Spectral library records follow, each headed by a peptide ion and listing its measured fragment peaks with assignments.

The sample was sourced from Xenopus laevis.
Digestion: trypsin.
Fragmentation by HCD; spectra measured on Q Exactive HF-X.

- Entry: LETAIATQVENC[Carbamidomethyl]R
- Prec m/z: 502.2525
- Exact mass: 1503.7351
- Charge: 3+
     Ion m/z    Abundance          Ion
--------------------------------------
     101.071          339        Imm-Q
     102.055          270        Imm-E
     110.071          503
     119.081          103
     120.081          463
     129.066           93
     129.102         1000
     130.086          206
     133.043          215   Imm-C(cam)
     136.076          568
     147.113          310
     155.081          154
     157.133          135
     158.092          123       y1-NH3
     159.076          139
     159.091           99
     173.092          223
     173.129          105
     175.119          358           y1
     183.112          209
     183.149          160
     185.092           98
     187.072           91
     193.097          105
     197.128          172
     200.138           88
     201.123          240
     207.112           89
     213.086          103
     213.384          153
     213.397          308
     215.139          566           a2
     229.118          132
     230.113          134
     243.134          397           b2
     246.127           96
     268.165           86
     275.138          156
     284.124          111
     299.061          206
     301.627          158
     301.649          159
     318.121           86       y2-NH3
     326.169           96       b3-H2O
     341.692          138
     344.180           88           b3
     389.167          121
     394.178          137     y6-H2O++
     397.208          203       b4-H2O
     415.217          127           b4
     449.192          414           y3
     486.257          103
     528.304          116           b5
     560.223          110       y4-H2O
     574.330          147
     578.235          923           y4
     646.391          186
     677.303          808           y5
     776.437          114
     788.334          183       y6-NH3
     805.359          169           y6
     906.403          104           y7
     959.437           99       y8-H2O
     977.445          139           y8
Probability correct: 99%

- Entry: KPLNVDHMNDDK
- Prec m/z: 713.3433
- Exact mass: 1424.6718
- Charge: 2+
     Ion m/z    Abundance          Ion
--------------------------------------
     101.107          187           a1
     104.053           76        Imm-M
     110.071          119        Imm-H
     129.102          729       y1-H2O
     130.086          174       y1-NH3
     147.113          328           y1
     165.138          108
     183.149          231    int PL-CO
     208.144           86       b2-H2O
     209.128           82       b2-NH3
     211.144          189       int PL
     226.155          275           b2
     262.139          830           y2
     269.107           73       int HM
     301.639          315
     304.202          103
     321.228          383       b3-H2O
     325.187          188     b6-H2O++
     339.238          169           b3
     377.166          206           y3
     402.724           72         b7++
     436.256          129       b4-NH3
     491.208          371           y4
     498.175           77     int DHMN
     539.281          112    int PLNVD
     544.227          131         y9++
     552.351          139           b5
     582.778          205        b10++
     597.239           66
     600.766           81        y10++
     613.204          144
     622.250          254           y5
     631.284          111    b11-H2O++
     631.781          135    b11-NH3++
     633.372          102
     640.289          300        b11++
     649.295         1000        y11++
     649.356           69
     667.377          339           b6
     676.342          107   int PLNVDH
     695.336           98
     695.824          165
     704.338          511 precursor-H2O++
     704.832          575 precursor-NH3++
     741.303           86       y6-H2O
     759.308          667           y6
     804.436          159           b7
     807.382          123
     826.313           92
     874.332          372           y7
     900.395           99
     935.478          152           b8
     939.399           96
     941.341           77
     973.404          217           y8
    1036.450          176
    1069.442           66       y9-H2O
    1070.426          130       y9-NH3
    1087.448          493           y9
    1151.480          161
    1164.553          276          b10
    1200.528          391          y10
    1279.576          208          b11
    1297.584          775          y11
Probability correct: 99%

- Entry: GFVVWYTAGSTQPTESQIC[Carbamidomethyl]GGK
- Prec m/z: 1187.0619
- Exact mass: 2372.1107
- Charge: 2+
     Ion m/z    Abundance          Ion
--------------------------------------
     103.157           77
     110.072          209
     128.884           77
     129.102          592       y1-H2O
     138.055          109
     146.172           73
     147.113          159           y1
     152.944           74
     168.065          115
     171.077           99
     171.150          102
     174.160          531
     176.134           78
     204.087          152
     205.097          251           b2
     213.382           74
     214.228          578
     259.144          112
     260.196           96
     261.156          113           y3
     272.123          121
     285.118           95
     286.156          148       b3-H2O
     301.639          387
     304.165          605           b3
     322.155          125
     373.281          112
     400.146           82
     403.234          303           b4
     421.186          314           y4
     453.172          192
     465.281          168
     490.247          101
     504.321          119
     534.271          263           y5
     543.236          116
     573.215          130
     589.314          214           b5
     662.327          187           y6
     749.363          367           y7
     753.374          106
     819.400           99
     834.395          123
     916.454          124
     917.452          124
     961.502          124
    1059.504           83
    1076.503         1000          y10
    1116.543          152
    1134.084           82
    1142.094          284
    1142.597          484
    1183.573          229
    1240.592          190
    1305.599          144          y12
    1392.636          153          y13
    1449.658          466          y14
    1520.699          342          y15
    1606.787          130
    1612.128           97
    1621.746          327          y16
    1784.827          115
    1818.899          127
    1890.869           86
Probability correct: 99%

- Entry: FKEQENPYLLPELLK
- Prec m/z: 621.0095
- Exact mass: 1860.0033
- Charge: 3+
     Ion m/z    Abundance          Ion
--------------------------------------
     101.071           88        Imm-Q
     102.055          136        Imm-E
     115.087          150
     120.081          692        Imm-F
     129.102          525       y1-H2O
     130.051           78
     130.065          155
     130.086           90       y1-NH3
     136.076          328        Imm-Y
     147.113          207           y1
     147.813           91
     174.160          189
     175.119          108
     199.181          134
     207.868           79
     227.102          250       int PE
     233.129          216    int PY-CO
     260.196           90           y2
     261.123          211       int PY
     275.208           93
     276.171           96           b2
     284.455           78
     295.894           71
     300.192           85         y5++
     301.626          174
     301.647          410
     309.158           82
     311.407           71
     321.132          109
     322.134          112
     327.166           77
     329.080           82
     340.187          632      int LPE
     354.461           93
     373.281          175           y3
     374.683           93
     380.167           94     b6-NH3++
     388.682          135         b6++
     425.276          138
     437.210          214         b7++
     453.271          213     int LLPE
     503.225          156
     504.742          129
     531.837           82
     543.334           95         y9++
     549.231          143
     566.354          163
     599.377         1000           y5
     630.981          103
     694.452          103       y6-H2O
     712.459          604           y6
     759.331          154       b6-NH3
     776.355          650           b6
     825.543          897           y7
     833.692           84
     894.398          111
     988.606          106           y8
    1036.470          141           b8
    1149.560          112           b9
    1548.888           83
    1800.521           93
Probability correct: 99%

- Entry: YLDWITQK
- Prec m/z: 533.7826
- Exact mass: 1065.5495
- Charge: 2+
     Ion m/z    Abundance          Ion
--------------------------------------
     101.071           13        Imm-Q
     103.123           63
     110.072           15
     119.049           20
     119.082           16
     120.081           34
     129.102           63       y1-H2O
     130.065           36
     130.086           19       y1-NH3
     136.063           16
     136.076         1000        Imm-Y
     147.044           16
     147.113           55           y1
     159.092           51        Imm-W
     175.119           12
     177.091           14
     201.123           11    int LD-CO
     213.564           38
     215.139           16       int IT
     229.119           14       int LD
     230.113           53       int TQ
     239.095           12
     239.150           11
     240.135           18
     249.160          493           a2
     253.129           21
     257.161           42       y2-H2O
     258.145           55       y2-NH3
     272.176           15    int WI-CO
     274.118           35    int DW-CO
     275.171           67           y2
     277.155           67           b2
     284.103           12
     300.171           15       int WI
     301.639           23
     302.114          132       int DW
     323.172           13
     358.209           12       y3-H2O
     359.187           19
     369.170           12
     376.219          232           y3
     387.180           49
     392.182           53           b3
     401.219           10      int WIT
     405.191           79
     415.174           22
     415.201           65      int LDW
     423.202           17
     433.186           33
     451.198           24
     470.240           13
     479.192           34
     488.249           36
     489.303           89           y4
     498.236           26
     515.296           47
     516.246           33     int DWIT
     675.383          107           y5
     772.400           16       y6-H2O
     773.388           18       y6-NH3
     790.409          254           y6
     903.494           79           y7
Probability correct: 99%